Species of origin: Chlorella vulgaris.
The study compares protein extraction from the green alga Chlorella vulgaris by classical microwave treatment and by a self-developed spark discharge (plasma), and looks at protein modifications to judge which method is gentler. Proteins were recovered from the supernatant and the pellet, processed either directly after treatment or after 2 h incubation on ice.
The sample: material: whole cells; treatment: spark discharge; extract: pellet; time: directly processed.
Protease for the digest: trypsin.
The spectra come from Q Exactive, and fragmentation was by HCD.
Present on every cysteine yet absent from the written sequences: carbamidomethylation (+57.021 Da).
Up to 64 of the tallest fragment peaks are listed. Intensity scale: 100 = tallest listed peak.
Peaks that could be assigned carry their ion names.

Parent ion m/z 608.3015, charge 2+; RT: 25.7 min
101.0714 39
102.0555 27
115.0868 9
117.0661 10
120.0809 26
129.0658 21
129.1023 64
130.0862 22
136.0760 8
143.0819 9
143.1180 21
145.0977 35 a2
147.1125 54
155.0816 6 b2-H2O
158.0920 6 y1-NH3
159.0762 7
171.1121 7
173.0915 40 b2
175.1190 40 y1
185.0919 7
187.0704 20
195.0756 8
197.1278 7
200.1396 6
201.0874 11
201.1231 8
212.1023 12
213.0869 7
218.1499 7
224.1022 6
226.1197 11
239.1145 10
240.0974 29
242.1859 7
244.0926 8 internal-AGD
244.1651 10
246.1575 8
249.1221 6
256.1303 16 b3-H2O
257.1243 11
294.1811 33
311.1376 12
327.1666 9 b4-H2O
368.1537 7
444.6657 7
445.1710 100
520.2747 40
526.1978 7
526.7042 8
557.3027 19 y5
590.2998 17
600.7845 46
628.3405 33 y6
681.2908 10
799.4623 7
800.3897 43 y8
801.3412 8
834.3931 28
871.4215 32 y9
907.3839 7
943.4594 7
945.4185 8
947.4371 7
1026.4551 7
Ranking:
1. TATAAGDAPAVDR	99%
Mods: none
Elemental formula: C49H82N16O20
Calculated mass: 1214.5891 Da
Precursor error: -0.6 ppm
Explained intensity: 25%
Cleavages seen: 6 of 12
Species: Chlorella vulgaris
Observed mass: 1214.588 Da
Cleavage: one end was not made by the enzyme
Order not fixed by the main ion series: T1-A2, T3-A4, G6-D7, P9-D12